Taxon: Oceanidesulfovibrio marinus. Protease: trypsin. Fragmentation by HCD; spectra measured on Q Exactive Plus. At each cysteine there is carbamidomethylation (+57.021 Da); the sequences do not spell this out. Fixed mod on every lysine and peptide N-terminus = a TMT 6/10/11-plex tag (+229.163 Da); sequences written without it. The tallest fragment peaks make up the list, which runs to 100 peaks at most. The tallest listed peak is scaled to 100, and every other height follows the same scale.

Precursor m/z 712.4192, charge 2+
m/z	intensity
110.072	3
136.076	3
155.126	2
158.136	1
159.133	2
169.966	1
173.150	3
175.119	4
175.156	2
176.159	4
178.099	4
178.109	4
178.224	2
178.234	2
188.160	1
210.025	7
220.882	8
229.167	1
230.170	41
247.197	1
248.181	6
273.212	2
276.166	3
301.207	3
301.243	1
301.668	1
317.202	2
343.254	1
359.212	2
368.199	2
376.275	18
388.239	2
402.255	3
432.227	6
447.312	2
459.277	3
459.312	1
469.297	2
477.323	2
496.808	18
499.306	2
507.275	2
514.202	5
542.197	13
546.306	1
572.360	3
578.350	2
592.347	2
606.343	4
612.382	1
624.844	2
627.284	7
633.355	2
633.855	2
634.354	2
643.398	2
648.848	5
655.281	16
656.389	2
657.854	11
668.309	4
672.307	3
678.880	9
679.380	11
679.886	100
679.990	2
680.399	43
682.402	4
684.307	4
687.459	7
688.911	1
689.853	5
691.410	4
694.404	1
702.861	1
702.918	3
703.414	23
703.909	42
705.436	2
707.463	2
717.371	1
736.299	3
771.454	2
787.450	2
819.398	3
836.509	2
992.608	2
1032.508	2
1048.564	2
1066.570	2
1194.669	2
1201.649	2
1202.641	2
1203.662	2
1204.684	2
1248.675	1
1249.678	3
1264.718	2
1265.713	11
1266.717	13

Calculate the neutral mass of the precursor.
Using (m/z − 1.00728) × 2, the mass is 1422.824 Da.

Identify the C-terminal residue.
Lysine, symbol K.

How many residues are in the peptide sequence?
8 residues in total.

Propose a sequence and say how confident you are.
SDREFLAK (confidence 0.99)

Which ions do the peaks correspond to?
376.28 -> y1, 447.31 -> y2, 707.46 -> y4, 836.51 -> y5, 992.61 -> y6, 496.81 -> y6(2+), 317.20 -> b1, 432.23 -> b2, 717.37 -> b4, 1048.56 -> b7, 703.41 -> precursor-H2O(2+), 703.91 -> precursor-NH3(2+), 546.31 -> int(REFL), 230.17 -> tag ion

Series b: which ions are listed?
b1, b2, b4 and b7.

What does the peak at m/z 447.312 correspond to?
The m/z 447.312 peak is y2, meaning the last 2 residues (AK), charge 1+.